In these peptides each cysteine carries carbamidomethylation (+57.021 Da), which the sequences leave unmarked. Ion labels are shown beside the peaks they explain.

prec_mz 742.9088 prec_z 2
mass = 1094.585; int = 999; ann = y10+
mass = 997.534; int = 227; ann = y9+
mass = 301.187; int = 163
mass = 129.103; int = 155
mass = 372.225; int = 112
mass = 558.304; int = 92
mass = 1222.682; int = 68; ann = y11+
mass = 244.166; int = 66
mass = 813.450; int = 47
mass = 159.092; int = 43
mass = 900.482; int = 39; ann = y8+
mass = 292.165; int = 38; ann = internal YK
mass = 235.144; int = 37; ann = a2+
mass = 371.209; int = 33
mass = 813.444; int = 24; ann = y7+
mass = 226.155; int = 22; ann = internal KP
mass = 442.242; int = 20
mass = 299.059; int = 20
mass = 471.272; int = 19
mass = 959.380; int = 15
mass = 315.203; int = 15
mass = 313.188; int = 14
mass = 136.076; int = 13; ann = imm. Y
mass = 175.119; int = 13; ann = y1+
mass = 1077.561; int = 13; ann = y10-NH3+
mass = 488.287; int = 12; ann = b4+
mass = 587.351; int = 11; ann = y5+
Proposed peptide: VYKPPSPEEVLAR (99%)
Mods: none; Elemental formula: C68H109N17O20; Monoisotopic mass: 1483.8035 Da; Share of listed intensity explained: 65%; Cleavages seen: 7 of 12; Protein match: Bifunctional lysine-specific demethylase and histidyl-hydroxylase (LOC113505739, A0A7E5WU31); Taxon: Trichoplusia ni

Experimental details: Organisms in this study: Spodoptera frugiperda and Trichoplusia ni. Experimental condition: strain: High Five; material: cells; extract: tryptic peptides, high pH reversed-phase prefractionated; method: MaxQuant Andromeda peak list, HCD FTMS. Proteolysis: trypsin. Where isotope peaks gave a fragment's charge, it was converted to its singly charged m/z.